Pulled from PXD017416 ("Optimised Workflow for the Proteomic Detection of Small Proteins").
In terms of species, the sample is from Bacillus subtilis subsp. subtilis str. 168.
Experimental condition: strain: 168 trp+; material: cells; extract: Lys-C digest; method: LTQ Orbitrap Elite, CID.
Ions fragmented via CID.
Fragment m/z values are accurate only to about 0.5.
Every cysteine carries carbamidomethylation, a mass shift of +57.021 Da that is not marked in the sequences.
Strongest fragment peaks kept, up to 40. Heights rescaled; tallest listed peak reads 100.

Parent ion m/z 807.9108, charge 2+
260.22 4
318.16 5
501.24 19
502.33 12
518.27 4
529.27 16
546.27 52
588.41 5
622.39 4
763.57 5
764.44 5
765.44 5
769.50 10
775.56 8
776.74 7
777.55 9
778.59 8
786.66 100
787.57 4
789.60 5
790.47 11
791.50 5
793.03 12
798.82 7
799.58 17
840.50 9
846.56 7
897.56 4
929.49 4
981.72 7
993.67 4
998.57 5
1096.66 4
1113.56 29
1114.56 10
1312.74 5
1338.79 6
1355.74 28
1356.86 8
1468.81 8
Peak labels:
260.22  y2 +LK
775.56  y7
846.56  y8 +A
993.67  y9 +F
622.39  b5
769.50  b6 +F
840.50  b7 +A
897.56  b8 +G
998.57  b9 +T
1113.56  b10 +D
1355.74  b12 +LE
1468.81  b13 +L
1096.66  b10-NH3
1338.79  b12-NH3
1114.56  b10 M+1
1356.86  b12 M+1
Matches:
  [+43.0058]-TRYSAFAGTDLELK: 65%